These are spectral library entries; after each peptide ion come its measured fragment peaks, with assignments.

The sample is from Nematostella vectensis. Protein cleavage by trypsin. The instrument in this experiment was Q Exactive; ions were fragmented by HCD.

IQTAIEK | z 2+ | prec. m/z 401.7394
60.05; 3
65.00; 28
70.07; 13
72.08; 24
84.05; 8 "imm(E-H2O)"
84.08; 6 "imm(K-NH3)"
86.09; 2
86.10; 100 "imm(L/I)"
97.72; 3
97.73; 3
102.06; 6 "imm(E)"
110.07; 7
129.10; 12 "y1-H2O"
130.09; 3 "y1-NH3"
131.12; 7
142.12; 2
147.11; 7 "y1"
159.11; 6
173.09; 3 "TA internal"
185.13; 2 "AI internal"
187.11; 3
187.15; 10
215.10; 3
215.14; 3
225.12; 2 "b2-NH3"
242.15; 4 "b2"
248.16; 2
258.15; 6 "y2-H2O"
272.17; 10
275.17; 3
276.16; 6 "y2"
343.13; 2
346.21; 3
389.24; 2 "y3"
449.24; 2
561.33; 14 "y5"
587.35; 11
672.35; 8 "y6-NH3"
688.40; 3
689.37; 3 "y6"
Confidence in the match: 0.99

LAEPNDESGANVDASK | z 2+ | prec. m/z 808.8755
129.10; 38 "y1-H2O"
136.08; 22
147.11; 19 "y1"
156.08; 14
157.13; 31 "a2"
175.12; 13
185.13; 70 "b2"
212.10; 20 "PN internal"
234.15; 16 "y2"
262.09; 5
278.11; 10
299.17; 7
305.18; 19 "y3"
314.17; 15 "b3"
323.14; 7
327.13; 17 "PND internal"
420.21; 20 "y4"
438.16; 6
519.28; 5 "y5"
527.27; 6
546.28; 6
567.21; 8
633.32; 7 "y6"
643.29; 6 "y13-H2O 2+"
652.29; 100 "y13 2+"
704.37; 5 "y7"
753.36; 14
761.38; 25 "y8"
791.30; 12
799.42; 5
799.90; 5
800.39; 5
848.41; 44 "y9"
921.45; 6
947.39; 6
977.47; 14 "y10"
1033.42; 6
1092.50; 16 "y11"
1206.53; 15 "y12"
1303.58; 54 "y13"
Confidence in the match: 0.99

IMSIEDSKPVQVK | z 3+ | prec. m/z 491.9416
102.06; 12 "imm(E)"
104.05; 23 "imm(M)"
110.07; 31
120.08; 73
124.11; 12
129.10; 100 "y1-H2O"
130.09; 24 "y1-NH3"
136.08; 38
147.11; 40 "y1"
157.13; 17
169.13; 99
173.13; 94
175.12; 10
183.15; 12
185.17; 15
199.18; 13
201.12; 29
203.12; 18
207.11; 14
215.14; 18
217.14; 79 "a2"
219.08; 13
219.15; 13
245.13; 12 "b2"
246.18; 15 "y2"
325.19; 17 "PVQ internal"
506.28; 12 "y9-H2O 2+"
515.28; 13 "y9 2+"
523.23; 11
570.36; 49 "y5"
615.34; 34 "y11 2+"
636.31; 11
680.86; 16 "y12 2+"
749.40; 11
751.37; 13
757.40; 19
785.50; 15 "y7"
799.34; 12
900.52; 18 "y8"
1029.56; 31 "y9"
Confidence in the match: 0.99

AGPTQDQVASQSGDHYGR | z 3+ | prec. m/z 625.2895
129.07; 25 "b2"
155.08; 22 "GP internal"
171.11; 64 "VA internal"
181.10; 31 "PT-H2O internal"
199.11; 35 "PT internal"
216.10; 23 "SQ internal"
232.14; 51 "y2"
238.12; 33 "GPT-H2O internal"
244.09; 66 "QD internal"
256.13; 28 "GPT internal"
266.64; 29 "y4 2+"
309.16; 45 "b4-H2O"
327.17; 36 "b4"
343.16; 32 "DQV internal"
355.13; 26
372.15; 24 "QDQ internal"
395.21; 47 "y3"
396.18; 21 "y7 2+"
442.19; 21 "PTQD internal"
451.69; 33 "y8-NH3 2+"
503.72; 53 "y9 2+"
532.27; 59 "y4"
539.24; 75 "y10 2+"
570.26; 24 "b6"
576.93; 20
582.60; 59 "y16 3+"
582.94; 90 "y16 3+ iso1"
588.78; 33 "y11 2+"
644.29; 25 "y12-NH3 2+"
644.79; 30 "y12-NH3 2+ iso1"
652.81; 25 "y12 2+"
704.32; 60 "y6"
710.32; 67 "y13 2+"
765.84; 49 "y14-NH3 2+"
774.35; 45 "y14 2+"
791.35; 100 "y7"
824.87; 33 "y15 2+"
1006.43; 86 "y9"
1077.47; 87 "y10"
1176.54; 25 "y11"
Confidence in the match: 0.99

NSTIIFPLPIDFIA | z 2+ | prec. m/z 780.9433
120.08; 100 "imm(F)"
136.08; 11
147.11; 10
202.08; 14 "b2"
203.14; 10 "y2"
211.14; 11
215.14; 9
260.20; 10
285.12; 42 "b3-H2O"
303.13; 29 "b3"
326.17; 62 "PID internal"
330.08; 32
358.21; 9 "IFP internal"
367.18; 8
375.20; 8
397.15; 12
398.20; 64 "b4-H2O"
415.17; 37
416.21; 30 "b4"
417.16; 8
421.28; 12 "PLPI internal"
443.16; 55
446.24; 36
453.17; 8
473.24; 29 "PIDF internal"
513.29; 8
529.30; 10 "b5"
536.31; 15 "PLPID internal"
655.38; 8
675.37; 25 "y6"
683.38; 33 "PLPIDF internal"
690.37; 10
803.45; 30
984.63; 8
1003.56; 51
1004.58; 58
1033.53; 8
1117.67; 14
1205.96; 8
1211.67; 9 "b11"
Confidence in the match: 0.99